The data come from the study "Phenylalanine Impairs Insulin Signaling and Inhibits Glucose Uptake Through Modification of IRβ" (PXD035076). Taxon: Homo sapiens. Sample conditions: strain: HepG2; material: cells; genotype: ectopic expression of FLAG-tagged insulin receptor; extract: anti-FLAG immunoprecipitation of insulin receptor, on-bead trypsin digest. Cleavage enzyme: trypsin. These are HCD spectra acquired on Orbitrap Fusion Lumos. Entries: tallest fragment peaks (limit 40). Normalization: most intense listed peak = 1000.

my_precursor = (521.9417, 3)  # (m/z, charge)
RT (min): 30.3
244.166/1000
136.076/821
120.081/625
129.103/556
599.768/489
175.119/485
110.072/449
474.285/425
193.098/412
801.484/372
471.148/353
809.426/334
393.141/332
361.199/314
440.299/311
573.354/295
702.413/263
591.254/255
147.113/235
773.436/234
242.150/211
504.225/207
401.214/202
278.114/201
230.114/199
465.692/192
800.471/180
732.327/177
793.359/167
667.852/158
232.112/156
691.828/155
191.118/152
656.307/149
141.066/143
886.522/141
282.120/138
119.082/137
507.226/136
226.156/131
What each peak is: {"imm F": 120.08, "y1-H2O": 129.10, "y1": 147.11, "b2": 230.11, "y12^2": 667.85, "y7": 801.48}
Likeliest peptide: TQAFEADNLKGLEK
Certainty: 60%